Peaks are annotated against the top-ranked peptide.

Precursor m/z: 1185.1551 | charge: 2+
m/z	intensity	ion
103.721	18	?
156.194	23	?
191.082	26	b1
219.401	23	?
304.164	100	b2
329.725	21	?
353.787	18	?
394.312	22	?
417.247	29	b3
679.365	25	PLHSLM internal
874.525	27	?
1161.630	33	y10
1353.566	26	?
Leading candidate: (carb)-FLIIPLHSLMPTVNQTQVFK (40%)

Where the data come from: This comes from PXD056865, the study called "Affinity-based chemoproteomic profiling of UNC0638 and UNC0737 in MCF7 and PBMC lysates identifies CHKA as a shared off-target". Sample source (organism): Homo sapiens. Sample conditions: strain: MCF7; material: whole cell lysate; extract: affinity pull-down on immobilised UNC0965 (biotinylated UNC0638). Protein digestion was performed with trypsin. The instrument used was Q Exactive. Multiply charged fragments may be listed at their singly charged m/z, since the data were charge-deconvoluted.